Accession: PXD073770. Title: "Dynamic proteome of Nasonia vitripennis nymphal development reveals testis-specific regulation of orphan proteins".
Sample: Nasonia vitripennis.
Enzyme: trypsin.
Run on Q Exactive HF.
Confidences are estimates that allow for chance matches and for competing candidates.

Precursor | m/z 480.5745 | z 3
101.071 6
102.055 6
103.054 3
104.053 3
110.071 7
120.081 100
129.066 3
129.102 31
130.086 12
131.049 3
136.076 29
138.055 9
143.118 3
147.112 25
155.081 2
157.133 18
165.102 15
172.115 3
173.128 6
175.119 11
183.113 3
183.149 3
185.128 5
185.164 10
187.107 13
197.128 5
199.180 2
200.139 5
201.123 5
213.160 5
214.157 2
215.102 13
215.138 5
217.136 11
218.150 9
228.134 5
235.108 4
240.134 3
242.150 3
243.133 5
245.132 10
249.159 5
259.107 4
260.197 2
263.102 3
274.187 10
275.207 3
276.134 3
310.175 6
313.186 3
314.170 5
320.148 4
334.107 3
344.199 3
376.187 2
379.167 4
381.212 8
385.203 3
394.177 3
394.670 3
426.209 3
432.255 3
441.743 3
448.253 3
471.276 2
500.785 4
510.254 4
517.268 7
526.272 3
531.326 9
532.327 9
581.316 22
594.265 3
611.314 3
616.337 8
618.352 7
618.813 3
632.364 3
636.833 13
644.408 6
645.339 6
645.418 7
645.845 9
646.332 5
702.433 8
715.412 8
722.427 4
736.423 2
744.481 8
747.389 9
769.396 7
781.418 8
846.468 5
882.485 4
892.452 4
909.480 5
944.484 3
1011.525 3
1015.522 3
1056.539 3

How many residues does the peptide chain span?
The peptide is 12 residues long.

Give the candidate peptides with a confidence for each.
AM[Oxidation]DFIVDDIEKK
Estimated probability: 0.99

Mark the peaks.
120.081 is F immonium, 129.102 is y1-18, 147.112 is y1, 130.086 is y1-17, 747.389 is y6, 102.055 is E immonium, 846.468 is y7, 334.107 is b3, 632.364 is y5, 104.053 is M immonium, 594.265 is b5, 275.207 is y2, 611.314 is y10^2, 471.276 is y8-18^2, 376.187 is int. DFI, 155.081 is b2-64

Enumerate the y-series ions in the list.
y1, y2, y5, y6, y7 and y10.

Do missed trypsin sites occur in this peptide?
After K11; 1 in total.

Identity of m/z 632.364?
Assignment for m/z 632.364: y5, i.e. the last 5 residues (DIEKK), charge 1+.